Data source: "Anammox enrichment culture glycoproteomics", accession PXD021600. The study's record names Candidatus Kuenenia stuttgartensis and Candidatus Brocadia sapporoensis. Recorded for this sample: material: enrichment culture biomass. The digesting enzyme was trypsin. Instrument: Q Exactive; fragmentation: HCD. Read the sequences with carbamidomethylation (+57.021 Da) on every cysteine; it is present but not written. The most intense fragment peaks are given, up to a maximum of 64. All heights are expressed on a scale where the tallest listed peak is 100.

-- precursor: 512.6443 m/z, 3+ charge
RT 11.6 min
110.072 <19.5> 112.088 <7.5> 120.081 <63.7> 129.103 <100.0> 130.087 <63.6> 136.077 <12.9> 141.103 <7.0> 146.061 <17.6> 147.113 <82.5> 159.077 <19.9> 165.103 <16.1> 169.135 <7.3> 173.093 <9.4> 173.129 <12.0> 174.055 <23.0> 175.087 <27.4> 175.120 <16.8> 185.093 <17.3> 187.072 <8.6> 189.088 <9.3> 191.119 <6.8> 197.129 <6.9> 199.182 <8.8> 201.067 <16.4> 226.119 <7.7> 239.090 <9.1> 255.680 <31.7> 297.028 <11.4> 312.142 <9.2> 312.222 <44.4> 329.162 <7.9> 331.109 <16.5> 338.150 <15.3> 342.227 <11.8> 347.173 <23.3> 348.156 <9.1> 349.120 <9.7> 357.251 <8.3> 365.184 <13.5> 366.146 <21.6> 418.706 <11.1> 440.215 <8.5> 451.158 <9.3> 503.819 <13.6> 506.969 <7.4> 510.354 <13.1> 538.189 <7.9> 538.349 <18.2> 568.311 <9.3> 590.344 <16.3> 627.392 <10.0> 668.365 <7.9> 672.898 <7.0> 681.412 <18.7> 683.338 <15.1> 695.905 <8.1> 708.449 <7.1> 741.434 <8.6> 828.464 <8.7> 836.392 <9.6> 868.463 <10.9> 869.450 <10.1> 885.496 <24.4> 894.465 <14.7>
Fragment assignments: 147.113: y1 +K, 357.251: y3 +PL, 627.392: y5 +NR, 741.434: y6 +N, 828.464: y7 +S, 885.496: y8 +G, 342.227: b3 +GKR, 538.349: b5 +PV, 708.449: b7 +LG, 590.344: b11^2+, 129.103: y1-H2O, 130.087: y1-NH3, 868.463: y8-NH3, 510.354: a5, 506.969: prec-NH3^3+, 568.311: int. PVLGSN, 112.088: immonium R-NH3
Peptide matches:
1. GKRPVLGSNNRPLK (prob. 99%)
Modifications: none | Calculated mass: 1534.9056 Da | Backbone bonds with an ion: 8 of 13 | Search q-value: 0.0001 | From protein: DNA-directed RNA polymerase subunit beta' (rpoC, Q1Q127) | Protein positions: 308-321 | Protein's organism: Kuenenia stuttgartiensis | Precursor neutral mass: 1534.911 Da | Order taken from the database: G1-R3, P4-V5, N10-R11, P12-L13